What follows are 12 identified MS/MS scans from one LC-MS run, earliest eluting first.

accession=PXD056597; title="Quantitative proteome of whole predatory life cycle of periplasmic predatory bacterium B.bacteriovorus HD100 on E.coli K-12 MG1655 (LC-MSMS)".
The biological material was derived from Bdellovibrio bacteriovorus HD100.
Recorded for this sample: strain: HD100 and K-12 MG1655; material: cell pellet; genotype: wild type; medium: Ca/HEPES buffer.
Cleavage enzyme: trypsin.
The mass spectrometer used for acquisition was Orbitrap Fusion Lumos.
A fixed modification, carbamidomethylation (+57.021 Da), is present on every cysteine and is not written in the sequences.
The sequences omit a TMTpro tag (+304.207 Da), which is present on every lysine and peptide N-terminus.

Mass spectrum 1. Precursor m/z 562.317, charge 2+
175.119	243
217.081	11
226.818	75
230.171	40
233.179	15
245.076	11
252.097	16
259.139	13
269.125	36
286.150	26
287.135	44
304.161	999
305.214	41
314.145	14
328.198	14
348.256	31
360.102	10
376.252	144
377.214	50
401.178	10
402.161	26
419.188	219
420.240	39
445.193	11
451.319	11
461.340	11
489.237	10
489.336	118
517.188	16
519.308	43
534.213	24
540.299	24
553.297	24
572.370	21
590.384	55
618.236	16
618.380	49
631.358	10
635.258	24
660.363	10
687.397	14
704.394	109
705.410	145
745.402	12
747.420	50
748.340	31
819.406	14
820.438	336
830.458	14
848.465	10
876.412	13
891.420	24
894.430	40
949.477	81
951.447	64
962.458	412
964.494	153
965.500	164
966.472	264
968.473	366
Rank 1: DVVETTR - fairly high
Modified residues: only the fixed ones
Formula: C41[13C]7H83N11[15N]2O17
Source protein: Adventurous gliding motility protein S (aglS, Q6MPL2)
Protein positions: 135-141
Species: Bdellovibrio bacteriovorus
Annotation:
| m/z | ion |
|---|---|
| 175.119 | y1 |
| 259.139 | y2-17 |
| 305.214 | whole tag |
| 377.214 | y3 |
| 420.240 | b1 |
| 489.237 | y4-17 |
| 519.308 | b2 |
| 590.384 | a3 |
| 618.380 | b3 |
| 704.394 | y6 |
| 747.420 | b4 |
| 830.458 | b5-18 |
| 848.465 | b5 |
Looks chimeric with: ALTDDER (2+, m/z 562.30): y2 304.161, y3 419.188, b2 489.336, y4 534.213, b4 705.410, b5 820.438, b6 949.477

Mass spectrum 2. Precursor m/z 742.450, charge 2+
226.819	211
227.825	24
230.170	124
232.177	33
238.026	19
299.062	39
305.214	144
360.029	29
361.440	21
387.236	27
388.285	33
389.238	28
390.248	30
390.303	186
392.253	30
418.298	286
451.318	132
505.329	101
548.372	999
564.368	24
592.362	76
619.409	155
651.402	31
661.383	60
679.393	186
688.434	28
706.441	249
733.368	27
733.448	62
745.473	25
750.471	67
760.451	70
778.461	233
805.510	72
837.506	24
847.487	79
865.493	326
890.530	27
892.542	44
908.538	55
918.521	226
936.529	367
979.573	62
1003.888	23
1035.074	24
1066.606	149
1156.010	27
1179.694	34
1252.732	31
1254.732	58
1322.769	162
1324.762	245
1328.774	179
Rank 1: ISSSVSAPK - high
Modified residues: only the fixed ones
Formula: C53[13C]14H116N12[15N]4O20
Source protein: Uncharacterized protein (Bd0962, Q6MP98)
Protein positions: 87-95
Species: Bdellovibrio bacteriovorus
Annotation:
| m/z | ion |
|---|---|
| 305.214 | whole tag |
| 390.303 | a1 |
| 418.298 | b1 |
| 451.318 | y1 |
| 505.329 | b2 |
| 548.372 | y2 |
| 564.368 | a3 |
| 592.362 | b3 |
| 619.409 | y3 |
| 651.402 | a4 |
| 661.383 | b4-18 |
| 679.393 | b4 |
| 688.434 | y4-18 |
| 706.441 | y4 |
| 733.448 | precursor-18^2 |
| 750.471 | a5 |
| 760.451 | b5-18 |
| 778.461 | b5 |
| 805.510 | y5 |
| 847.487 | b6-18 |
| 865.493 | b6 |
| 892.542 | y6 |
| 908.538 | a7 |
| 918.521 | b7-18 |
| 936.529 | b7 |
| 979.573 | y7 |
| 1066.606 | y8 |

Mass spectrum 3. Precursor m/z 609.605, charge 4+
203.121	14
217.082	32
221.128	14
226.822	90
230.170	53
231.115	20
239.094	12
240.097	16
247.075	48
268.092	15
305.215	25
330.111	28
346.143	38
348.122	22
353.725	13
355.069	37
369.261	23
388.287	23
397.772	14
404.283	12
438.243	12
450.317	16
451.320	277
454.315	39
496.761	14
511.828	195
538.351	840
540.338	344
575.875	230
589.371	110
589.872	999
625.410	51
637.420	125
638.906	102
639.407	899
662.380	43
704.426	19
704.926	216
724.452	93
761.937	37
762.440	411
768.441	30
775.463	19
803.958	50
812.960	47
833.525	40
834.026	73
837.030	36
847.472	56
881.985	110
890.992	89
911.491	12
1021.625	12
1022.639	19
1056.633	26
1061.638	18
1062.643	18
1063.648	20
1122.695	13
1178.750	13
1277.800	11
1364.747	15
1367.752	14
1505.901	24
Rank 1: KGLDGVVMDTSSVSK - high
Modified residues: only the fixed ones
Formula: C87[13C]21H186N20[15N]6O33S
Source protein: Citrate synthase (cit, Q6MK98)
Protein positions: 20-34
Species: Bdellovibrio bacteriovorus
Annotation:
| m/z | ion |
|---|---|
| 203.121 | internal VM-28 |
| 217.082 | internal DT |
| 231.115 | internal VM |
| 247.075 | internal MD |
| 305.215 | whole tag |
| 330.111 | internal MDT-18 |
| 346.143 | internal VMD |
| 348.122 | internal MDT |
| 353.725 | y4-18^2 |
| 369.261 | b1^2 |
| 397.772 | b2^2 |
| 451.320 | y1 |
| 454.315 | b3^2 |
| 511.828 | b4^2 |
| 538.351 | y2 |
| 540.338 | b5^2 |
| 589.872 | b6^2 |
| 637.420 | y3 |
| 639.407 | b7^2 |
| 704.926 | b8^2 |
| 724.452 | y4 |
| 762.440 | b9^2 |
| 803.958 | b10-18^2 |
| 812.960 | b10^2 |
| 847.472 | b11-18^2 |
| 890.992 | b12-18^2 |
| 1022.639 | b4 |
| 1062.643 | b5-17 |
| 1063.648 | b5-17 13C |
| 1277.800 | b7 |

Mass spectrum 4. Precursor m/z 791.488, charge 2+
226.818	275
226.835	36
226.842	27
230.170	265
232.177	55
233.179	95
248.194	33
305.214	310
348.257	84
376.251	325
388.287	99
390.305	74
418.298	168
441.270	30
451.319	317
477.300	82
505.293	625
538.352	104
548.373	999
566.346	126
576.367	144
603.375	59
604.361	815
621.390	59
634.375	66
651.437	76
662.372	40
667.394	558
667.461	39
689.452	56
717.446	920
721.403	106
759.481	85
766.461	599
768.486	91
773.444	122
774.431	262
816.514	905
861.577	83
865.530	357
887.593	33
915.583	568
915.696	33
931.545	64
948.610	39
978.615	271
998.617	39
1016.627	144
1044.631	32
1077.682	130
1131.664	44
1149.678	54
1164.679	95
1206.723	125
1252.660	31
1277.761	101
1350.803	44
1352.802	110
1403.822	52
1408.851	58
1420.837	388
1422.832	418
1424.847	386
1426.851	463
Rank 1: ISESPLLSK - fairly high
Modified residues: only the fixed ones
Formula: C59[13C]14H126N12[15N]4O21
Source protein: Adventurous gliding motility protein X (aglX, Q6MRA9)
Protein positions: 106-114
Species: Bdellovibrio bacteriovorus
Annotation:
| m/z | ion |
|---|---|
| 305.214 | whole tag |
| 390.305 | a1 |
| 418.298 | b1 |
| 451.319 | y1 |
| 538.352 | y2 |
| 634.375 | b3 |
| 651.437 | y3 |
| 721.403 | b4 |
| 861.577 | y5 |
| 931.545 | b6 |
| 948.610 | y6 |
| 1016.627 | a7 |
| 1044.631 | b7 |
| 1131.664 | b8 |
| 1164.679 | y8 |

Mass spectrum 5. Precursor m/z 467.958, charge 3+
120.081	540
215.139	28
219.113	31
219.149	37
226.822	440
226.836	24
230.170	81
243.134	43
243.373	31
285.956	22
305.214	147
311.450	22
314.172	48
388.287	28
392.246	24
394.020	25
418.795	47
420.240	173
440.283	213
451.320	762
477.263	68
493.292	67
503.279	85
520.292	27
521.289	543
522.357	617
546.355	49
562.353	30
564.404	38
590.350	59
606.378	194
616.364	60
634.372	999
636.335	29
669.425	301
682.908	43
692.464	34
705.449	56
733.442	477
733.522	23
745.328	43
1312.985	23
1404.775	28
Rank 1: DTLVFAK - high
Modified residues: only the fixed ones
Formula: C53[13C]14H110N10[15N]4O17
Source protein: Putative ribosomal protein N-acetyltransferase (Bd1164, Q6MNS3)
Protein positions: 173-179
Species: Bdellovibrio bacteriovorus
Annotation:
| m/z | ion |
|---|---|
| 120.081 | Imm-F |
| 215.139 | internal TL |
| 219.113 | internal FA |
| 305.214 | whole tag |
| 392.246 | a1 |
| 420.240 | b1 |
| 451.320 | y1 |
| 493.292 | a2 |
| 503.279 | b2-18 |
| 521.289 | b2 |
| 522.357 | y2 |
| 606.378 | a3 |
| 616.364 | b3-18 |
| 634.372 | b3 |
| 669.425 | y3 |
| 705.449 | a4 |
| 733.442 | b4 |

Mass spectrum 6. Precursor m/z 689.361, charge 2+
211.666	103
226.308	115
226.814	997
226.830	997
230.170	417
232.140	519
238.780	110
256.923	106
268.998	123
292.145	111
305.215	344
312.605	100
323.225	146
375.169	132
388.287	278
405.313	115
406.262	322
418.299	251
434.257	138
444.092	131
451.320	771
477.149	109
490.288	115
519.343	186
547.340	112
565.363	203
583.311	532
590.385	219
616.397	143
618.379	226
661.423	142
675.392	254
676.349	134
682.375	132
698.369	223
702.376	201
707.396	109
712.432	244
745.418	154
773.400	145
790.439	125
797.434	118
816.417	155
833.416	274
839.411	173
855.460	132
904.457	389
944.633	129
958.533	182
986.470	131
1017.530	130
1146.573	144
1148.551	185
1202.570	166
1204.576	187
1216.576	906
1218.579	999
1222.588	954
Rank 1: SFYMALEGR - fairly high
Modified residues: only the fixed ones
Formula: C56[13C]7H97N13[15N]2O17S
Source protein: Uncharacterized protein (Bd2903, Q6MJ80)
Protein positions: 23-31
Species: Bdellovibrio bacteriovorus
Annotation:
| m/z | ion |
|---|---|
| 232.140 | y2 |
| 305.215 | whole tag |
| 676.349 | y6 |
| 702.376 | b3 |
| 833.416 | b4 |
| 839.411 | y7 |
| 904.457 | b5 |
| 986.470 | y8 |
| 1017.530 | b6 |
| 1146.573 | b7 |

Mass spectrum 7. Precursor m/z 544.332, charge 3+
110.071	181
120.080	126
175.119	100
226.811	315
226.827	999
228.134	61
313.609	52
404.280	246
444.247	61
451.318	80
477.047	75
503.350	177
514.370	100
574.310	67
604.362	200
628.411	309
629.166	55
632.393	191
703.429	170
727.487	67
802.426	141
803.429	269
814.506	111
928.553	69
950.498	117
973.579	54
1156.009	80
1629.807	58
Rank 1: VVEANSVNLILR - high
Modified residues: only the fixed ones
Formula: C66[13C]7H128N18[15N]2O21
Source protein: AsmA-like C-terminal domain-containing protein (Bd2199, Q6ML23)
Protein positions: 123-134
Species: Bdellovibrio bacteriovorus
Annotation:
| m/z | ion |
|---|---|
| 175.119 | y1 |
| 404.280 | b1 |
| 503.350 | b2 |
| 514.370 | y4 |
| 628.411 | y5 |
| 632.393 | b3 |
| 703.429 | b4 |
| 727.487 | y6 |
| 814.506 | y7 |
| 928.553 | y8 |

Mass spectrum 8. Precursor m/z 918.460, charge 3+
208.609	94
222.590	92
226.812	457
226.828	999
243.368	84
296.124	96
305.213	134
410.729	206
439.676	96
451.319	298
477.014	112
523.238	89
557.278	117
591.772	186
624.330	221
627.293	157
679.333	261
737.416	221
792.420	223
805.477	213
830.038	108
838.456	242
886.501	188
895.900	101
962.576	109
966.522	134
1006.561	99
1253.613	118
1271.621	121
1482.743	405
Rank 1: GFDLTQM[Oxidation]SAPSEYTLIASGTSTR - fairly high
Modified residues: oxidation on M7
Formula: C112[13C]7H190N28[15N]2O42S
Source protein: Multifunctional fusion protein (rsfS, Q6MGS6)
Protein positions: 243-265
Species: Bdellovibrio bacteriovorus
Annotation:
| m/z | ion |
|---|---|
| 305.213 | whole tag |
| 624.330 | b3 |
| 679.333 | y7 |
| 737.416 | b4 |
| 792.420 | y8 |
| 838.456 | b5 |
| 966.522 | b6 |
| 1006.561 | y10 |
| 1253.613 | b9-18 |
| 1271.621 | b9 |
| 1482.743 | y14 |

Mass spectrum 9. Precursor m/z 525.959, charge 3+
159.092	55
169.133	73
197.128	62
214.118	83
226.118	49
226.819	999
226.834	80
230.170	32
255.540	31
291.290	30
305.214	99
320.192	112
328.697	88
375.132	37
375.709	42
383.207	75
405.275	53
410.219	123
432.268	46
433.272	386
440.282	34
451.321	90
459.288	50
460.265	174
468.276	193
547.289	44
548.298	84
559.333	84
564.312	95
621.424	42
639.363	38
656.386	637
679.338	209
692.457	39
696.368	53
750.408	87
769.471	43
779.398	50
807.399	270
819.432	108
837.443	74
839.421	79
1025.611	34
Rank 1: QMDQLPVWVR - high
Modified residues: only the fixed ones
Formula: C65[13C]7H115N17[15N]2O18S
Source protein: Cyclic nucleotide-binding domain-containing protein (Bd2098, Q6MLB6)
Protein positions: 87-96
Species: Bdellovibrio bacteriovorus
Annotation:
| m/z | ion |
|---|---|
| 159.092 | Imm-W |
| 169.133 | internal PV-28 |
| 197.128 | internal PV |
| 305.214 | whole tag |
| 328.697 | y5^2 |
| 375.132 | internal MDQ |
| 383.207 | internal PVW |
| 405.275 | a1 |
| 433.272 | b1 |
| 460.265 | y3 |
| 547.289 | b2-17 |
| 559.333 | y4 |
| 564.312 | b2 |
| 639.363 | y5-17 |
| 656.386 | y5 |
| 679.338 | b3 |
| 769.471 | y6 |
| 779.398 | a4 |
| 807.399 | b4 |

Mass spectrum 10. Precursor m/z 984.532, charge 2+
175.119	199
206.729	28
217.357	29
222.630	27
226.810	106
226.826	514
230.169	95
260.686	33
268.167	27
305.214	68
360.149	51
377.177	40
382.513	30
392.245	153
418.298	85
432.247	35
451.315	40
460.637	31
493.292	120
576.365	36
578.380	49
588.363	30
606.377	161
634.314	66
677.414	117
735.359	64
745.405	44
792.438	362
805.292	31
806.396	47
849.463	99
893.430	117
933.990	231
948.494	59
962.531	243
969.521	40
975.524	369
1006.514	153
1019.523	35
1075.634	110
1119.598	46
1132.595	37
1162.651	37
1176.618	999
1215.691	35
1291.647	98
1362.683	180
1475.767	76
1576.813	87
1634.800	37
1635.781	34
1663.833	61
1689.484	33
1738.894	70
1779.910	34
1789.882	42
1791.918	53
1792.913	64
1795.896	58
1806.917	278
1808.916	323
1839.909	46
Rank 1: STLADGLLSATGSLSDR - high
Modified residues: only the fixed ones
Formula: C76[13C]7H143N21[15N]2O31
Source protein: Elongation factor 4 (lepA, P60930)
Protein positions: 20-36
Species: Bdellovibrio bacteriovorus
Annotation:
| m/z | ion |
|---|---|
| 175.119 | y1 |
| 305.214 | whole tag |
| 360.149 | y3-17 |
| 377.177 | y3 |
| 392.245 | b1 |
| 493.292 | b2 |
| 578.380 | a3 |
| 588.363 | b3-18 |
| 606.377 | b3 |
| 634.314 | y6 |
| 677.414 | b4 |
| 735.359 | y7 |
| 792.438 | b5 |
| 806.396 | y8 |
| 849.463 | b6 |
| 893.430 | y9 |
| 975.524 | precursor-18^2 |
| 1006.514 | y10 |
| 1075.634 | b8 |
| 1119.598 | y11 |
| 1162.651 | b9 |
| 1176.618 | y12 |
| 1215.691 | b10-18 |
| 1291.647 | y13 |
| 1362.683 | y14 |
| 1475.767 | y15 |
| 1576.813 | y16 |

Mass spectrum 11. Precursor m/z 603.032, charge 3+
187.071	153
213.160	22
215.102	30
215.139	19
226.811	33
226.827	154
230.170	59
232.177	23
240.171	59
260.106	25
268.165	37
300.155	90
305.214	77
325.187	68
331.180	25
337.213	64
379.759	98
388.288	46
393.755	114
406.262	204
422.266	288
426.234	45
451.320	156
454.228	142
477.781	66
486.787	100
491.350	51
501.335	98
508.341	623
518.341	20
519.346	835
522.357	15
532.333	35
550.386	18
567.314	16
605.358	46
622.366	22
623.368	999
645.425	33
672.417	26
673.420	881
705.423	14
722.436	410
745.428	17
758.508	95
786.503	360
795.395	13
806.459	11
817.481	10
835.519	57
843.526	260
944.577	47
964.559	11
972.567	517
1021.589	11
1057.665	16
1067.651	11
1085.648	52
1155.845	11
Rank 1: TLPGIGELVDGK - high
Modified residues: only the fixed ones
Formula: C69[13C]14H141N15[15N]4O24
Source protein: Nucleotide sugar epimerase/dehydratase (wbpM, Q6MMD5)
Protein positions: 247-258
Species: Bdellovibrio bacteriovorus
Annotation:
| m/z | ion |
|---|---|
| 187.071 | internal GE |
| 213.160 | internal LV |
| 215.102 | internal VD |
| 268.165 | internal LPG |
| 300.155 | internal IGE |
| 305.214 | whole tag |
| 325.187 | internal PGIG |
| 406.262 | b1 |
| 451.320 | y1 |
| 454.228 | internal PGIGE |
| 491.350 | a2 |
| 501.335 | b2-18 |
| 508.341 | y2 |
| 519.346 | b2 |
| 567.314 | internal PGIGEL |
| 605.358 | y3-18 |
| 623.368 | y3 |
| 645.425 | a4 |
| 673.420 | b4 |
| 722.436 | y4 |
| 758.508 | a5 |
| 786.503 | b5 |
| 835.519 | y5 |
| 843.526 | b6 |
| 944.577 | a7 |
| 964.559 | y6 |
| 972.567 | b7 |
| 1021.589 | y7 |
| 1067.651 | b8-18 |
| 1085.648 | b8 |

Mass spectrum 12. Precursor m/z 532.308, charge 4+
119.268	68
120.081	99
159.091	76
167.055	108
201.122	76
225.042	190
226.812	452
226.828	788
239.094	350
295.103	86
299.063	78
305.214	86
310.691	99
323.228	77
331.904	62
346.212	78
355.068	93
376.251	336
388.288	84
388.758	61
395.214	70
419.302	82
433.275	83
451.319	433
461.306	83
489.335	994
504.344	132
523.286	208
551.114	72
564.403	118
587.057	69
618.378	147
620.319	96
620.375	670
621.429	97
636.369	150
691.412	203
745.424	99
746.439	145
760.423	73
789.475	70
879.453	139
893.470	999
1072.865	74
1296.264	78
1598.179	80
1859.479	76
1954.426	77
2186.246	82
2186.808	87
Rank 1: AIEQIAENFNAGLK - high
Modified residues: only the fixed ones
Formula: C83[13C]14H158N20[15N]4O28
Source protein: UvrABC system protein B (uvrB, Q6MKS1)
Protein positions: 78-91
Species: Bdellovibrio bacteriovorus
Annotation:
| m/z | ion |
|---|---|
| 120.081 | Imm-F |
| 305.214 | whole tag |
| 376.251 | b1 |
| 451.319 | y1 |
| 489.335 | b2 |
| 564.403 | y2 |
| 618.378 | b3 |
| 621.429 | y3 |
| 746.439 | b4 |
| 789.475 | y5-17 |